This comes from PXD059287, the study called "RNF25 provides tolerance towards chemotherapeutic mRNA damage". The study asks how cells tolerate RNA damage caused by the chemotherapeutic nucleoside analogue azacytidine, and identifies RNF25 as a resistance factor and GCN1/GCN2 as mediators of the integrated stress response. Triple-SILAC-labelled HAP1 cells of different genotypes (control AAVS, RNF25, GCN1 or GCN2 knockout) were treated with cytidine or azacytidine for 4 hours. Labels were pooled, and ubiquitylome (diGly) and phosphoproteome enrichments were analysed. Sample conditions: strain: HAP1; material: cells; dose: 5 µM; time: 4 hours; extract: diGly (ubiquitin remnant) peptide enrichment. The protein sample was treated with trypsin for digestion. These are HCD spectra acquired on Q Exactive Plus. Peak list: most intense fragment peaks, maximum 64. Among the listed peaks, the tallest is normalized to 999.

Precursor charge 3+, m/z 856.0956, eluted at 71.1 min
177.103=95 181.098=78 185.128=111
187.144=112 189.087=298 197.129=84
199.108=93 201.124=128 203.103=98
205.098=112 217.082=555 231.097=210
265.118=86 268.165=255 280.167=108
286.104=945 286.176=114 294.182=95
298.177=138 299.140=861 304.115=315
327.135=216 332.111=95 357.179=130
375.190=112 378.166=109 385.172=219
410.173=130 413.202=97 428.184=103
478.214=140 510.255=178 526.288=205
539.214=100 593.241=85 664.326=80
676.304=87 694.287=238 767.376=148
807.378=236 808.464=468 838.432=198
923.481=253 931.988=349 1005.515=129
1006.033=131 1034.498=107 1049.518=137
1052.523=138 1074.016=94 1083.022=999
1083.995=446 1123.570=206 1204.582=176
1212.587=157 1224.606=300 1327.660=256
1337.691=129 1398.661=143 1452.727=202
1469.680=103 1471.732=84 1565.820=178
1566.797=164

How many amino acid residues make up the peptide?
22 residues.

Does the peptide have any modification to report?
No modification to report.

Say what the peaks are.
268.17 is internal-ITA-H2O, 280.17 is internal-PTV-H2O, 286.18 is internal-ITA, 298.18 is internal-PTV, 299.14 is a(2), 327.14 is b(2), 378.17 is internal-TEF, 410.17 is b(3)-H2O, 428.18 is b(3), 526.29 is internal-PTVLD, 539.21 is b(4)-H2O, 808.46 is y(7), 923.48 is y(8), 931.99 is y(17)++, 1005.52 is y(18)++, 1034.50 is y(9)-H2O, 1052.52 is y(9), 1123.57 is y(10), 1224.61 is y(11), 1337.69 is y(12), 1452.73 is y(13), 1565.82 is y(14)

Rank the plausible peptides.
1. YYTEFPTVLDITAEDPSKSYVK 0.99